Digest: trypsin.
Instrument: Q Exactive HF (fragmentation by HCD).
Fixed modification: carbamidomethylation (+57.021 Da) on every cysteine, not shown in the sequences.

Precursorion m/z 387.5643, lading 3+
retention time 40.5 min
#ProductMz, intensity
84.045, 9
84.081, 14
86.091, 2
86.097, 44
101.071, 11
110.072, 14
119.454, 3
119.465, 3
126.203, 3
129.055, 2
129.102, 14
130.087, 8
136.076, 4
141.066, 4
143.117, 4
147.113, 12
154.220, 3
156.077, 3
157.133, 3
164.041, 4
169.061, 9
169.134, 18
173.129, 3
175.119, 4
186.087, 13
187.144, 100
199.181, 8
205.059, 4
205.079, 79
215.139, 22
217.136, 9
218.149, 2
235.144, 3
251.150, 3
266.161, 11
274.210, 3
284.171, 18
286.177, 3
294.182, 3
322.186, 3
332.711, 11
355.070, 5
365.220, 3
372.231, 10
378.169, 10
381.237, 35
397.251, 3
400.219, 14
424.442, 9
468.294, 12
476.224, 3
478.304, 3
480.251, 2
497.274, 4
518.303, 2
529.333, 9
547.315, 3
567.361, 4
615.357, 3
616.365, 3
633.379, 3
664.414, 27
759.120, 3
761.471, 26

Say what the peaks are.
| m/z | ion |
|---|---|
| 147.113 | y1 +K |
| 284.171 | y2 +H |
| 468.294 | y4 +AI |
| 567.361 | y5 +V |
| 664.414 | y6 +P |
| 332.711 | y6^2+ |
| 761.471 | y7 +P |
| 381.237 | y7^2+ |
| 215.139 | b2 +TL |
| 286.177 | b3 +A |
| 400.219 | b4 +N |
| 497.274 | b5 +P |
| 129.102 | y1-H2O |
| 130.087 | y1-NH3 |
| 266.161 | y2-H2O |
| 480.251 | b5-NH3 |
| 187.144 | a2 |
| 186.087 | int AN |
| 251.150 | int IH |
| 294.182 | int PPV |
| 322.186 | int AIH |
| 365.220 | int PPVA |
| 478.304 | int PPVAI |
| 84.081 | imm. K-NH3 |
| 86.097 | imm. L/I |
| 110.072 | imm. H |

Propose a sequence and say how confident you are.
TLANPPVAIHK
Estimated confidence: 99%

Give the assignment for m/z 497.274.
The signal at m/z 497.274 is annotated b5: the first 5 residues (TLANP), charge 1+.